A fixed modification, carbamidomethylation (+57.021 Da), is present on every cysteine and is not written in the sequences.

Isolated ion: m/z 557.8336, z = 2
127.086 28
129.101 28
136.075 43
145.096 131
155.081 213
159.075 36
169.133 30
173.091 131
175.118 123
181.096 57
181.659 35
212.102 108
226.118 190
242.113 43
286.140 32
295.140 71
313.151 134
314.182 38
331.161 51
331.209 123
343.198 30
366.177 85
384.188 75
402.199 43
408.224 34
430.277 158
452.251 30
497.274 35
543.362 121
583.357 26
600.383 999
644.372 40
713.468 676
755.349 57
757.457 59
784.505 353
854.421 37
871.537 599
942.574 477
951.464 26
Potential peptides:
1. ATASALGLVGVR | 99%
Modified residues: none
Theoretical neutral mass: 1113.6506 Da
Mass error: +1.8 ppm
Explained intensity: 85%
Bonds covered: 9 of 11
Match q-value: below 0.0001
Source protein: Mycothiol acetyltransferase (mshD, P9WJM7)
Position in protein: 120-131
Order not shown by the fragments: A1-T2, G10-V11
Peak labels: 145.10 is a(2) | 155.08 is b(2)-18 | 159.08 is internal AS | 173.09 is b(2) | 175.12 is y(1) | 226.12 is b(3)-18 | 313.15 is b(4)-18 | 314.18 is y(3)-17 | 331.16 is b(4) | 331.21 is y(3) | 343.20 is internal ASAL | 384.19 is b(5)-18 | 402.20 is b(5) | 430.28 is y(4) | 497.27 is b(6)-18 | 543.36 is y(5) | 583.36 is y(6)-17 | 600.38 is y(6) | 713.47 is y(7) | 784.51 is y(8) | 871.54 is y(9) | 942.57 is y(10)

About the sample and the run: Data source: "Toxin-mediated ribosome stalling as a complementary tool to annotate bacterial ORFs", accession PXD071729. The sample was obtained from Mycobacterium tuberculosis H37Rv. Protease for the digest: trypsin. Instrument used: Orbitrap Eclipse.